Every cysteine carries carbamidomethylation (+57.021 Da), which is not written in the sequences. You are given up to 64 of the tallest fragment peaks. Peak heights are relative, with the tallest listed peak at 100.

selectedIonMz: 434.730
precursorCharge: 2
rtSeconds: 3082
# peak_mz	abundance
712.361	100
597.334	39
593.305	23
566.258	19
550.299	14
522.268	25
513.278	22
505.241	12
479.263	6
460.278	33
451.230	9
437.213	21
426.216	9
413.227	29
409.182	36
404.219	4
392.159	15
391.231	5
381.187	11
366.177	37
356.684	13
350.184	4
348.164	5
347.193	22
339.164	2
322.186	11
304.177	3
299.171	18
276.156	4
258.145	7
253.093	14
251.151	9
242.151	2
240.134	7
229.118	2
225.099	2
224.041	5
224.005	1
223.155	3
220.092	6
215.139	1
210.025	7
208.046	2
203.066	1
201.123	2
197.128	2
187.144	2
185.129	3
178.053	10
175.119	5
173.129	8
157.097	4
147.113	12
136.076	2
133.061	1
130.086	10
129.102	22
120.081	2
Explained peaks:
m/z 129.102: a1
m/z 130.086: y1-NH3
m/z 147.113: y1
m/z 157.097: b1
m/z 185.129: internal LA
m/z 223.155: internal HL-CO
m/z 225.099: internal DH-CO
m/z 251.151: internal HL
m/z 253.093: internal DH
m/z 258.145: y2-H2O
m/z 276.156: y2
m/z 299.171: y5 2+
m/z 322.186: internal HLA
m/z 347.193: y3
m/z 356.684: y6 2+
m/z 366.177: internal DHL
m/z 381.187: a3
m/z 409.182: b3
m/z 426.216: prec-NH3 2+
m/z 437.213: internal DHLA
m/z 451.230: internal HLAE
m/z 460.278: y4
m/z 522.268: b4
m/z 593.305: b5
m/z 597.334: y5
m/z 712.361: y6
Top candidate: (carb)-LDHLAEK (confidence 85%)
Mods: carbamylation on the N-terminus; Calculated mass: 867.4450 Da; Neutral mass: 867.445 Da

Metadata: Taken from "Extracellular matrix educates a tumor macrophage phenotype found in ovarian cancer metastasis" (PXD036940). Species of origin: Homo sapiens. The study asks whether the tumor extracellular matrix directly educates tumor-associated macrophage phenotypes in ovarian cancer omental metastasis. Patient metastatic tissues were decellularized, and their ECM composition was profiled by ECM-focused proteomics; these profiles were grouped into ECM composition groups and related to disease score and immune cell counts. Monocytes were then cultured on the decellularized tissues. Digest: trypsin. Instrument: Q Exactive.